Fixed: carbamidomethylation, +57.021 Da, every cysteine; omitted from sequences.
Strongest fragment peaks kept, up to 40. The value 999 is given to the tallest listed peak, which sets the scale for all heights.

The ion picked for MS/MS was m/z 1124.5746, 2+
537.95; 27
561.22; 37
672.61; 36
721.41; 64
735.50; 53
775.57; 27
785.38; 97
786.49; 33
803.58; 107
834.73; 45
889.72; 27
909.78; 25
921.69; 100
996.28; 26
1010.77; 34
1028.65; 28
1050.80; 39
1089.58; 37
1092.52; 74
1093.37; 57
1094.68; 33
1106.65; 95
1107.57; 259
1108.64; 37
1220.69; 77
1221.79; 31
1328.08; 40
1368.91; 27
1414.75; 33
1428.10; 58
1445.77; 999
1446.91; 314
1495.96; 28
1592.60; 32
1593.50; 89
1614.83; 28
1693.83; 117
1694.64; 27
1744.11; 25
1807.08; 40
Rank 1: AIEQITM[+15.9949]PQLGESVTEGTISK
Posterior probability: 99%
PTMs: oxidation on M7 | Chemical formula: C95H162N24O36S | Theoretical neutral mass: 2247.1304 Da | Matched intensity: 76% | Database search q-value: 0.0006 | From protein: Dihydrolipoamide acetyltransferase component of pyruvate dehydrogenase complex (HNR31_000135, A0A7W0BWX4) | Species: Thermaerobacillus caldiproteolyticus | Neutral mass: 2247.135 Da | Order taken from the database: A1-Q4, T6-M7, P8-Q9, G17-K21
Matched peaks:
y7	735.50
a7	775.57
b7-H2O	785.38
b7	803.58
y8	834.73
y9	921.69
b9-H2O	1010.77
b9	1028.65
y10	1050.80
y11	1107.57
y11 M+1	1108.64
y12	1220.69
y12 M+1	1221.79
b13	1414.75
y14	1445.77
y14 M+1	1446.91
b14-H2O	1495.96
b15	1614.83
y16	1693.83
y16 M+1	1694.64
b16	1744.11
y17	1807.08

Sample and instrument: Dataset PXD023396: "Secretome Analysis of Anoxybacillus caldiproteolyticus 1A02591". Biological source: Thermaerobacillus caldiproteolyticus. Experimental condition: strain: 1A02591; material: culture supernatant (secretome); medium: casein medium (0.3% casein, 0.2% yeast extract, artificial seawater, pH 7.5); time: 12 h growth at 55°C; extract: TCA/acetone precipitated proteins, trypsin digest; genome: JAEILW000000000. Protease used: trypsin. The instrument in this experiment was LTQ Orbitrap Elite; ions were fragmented by CID. Low-resolution MS/MS; allow 0.5 m/z on fragment masses.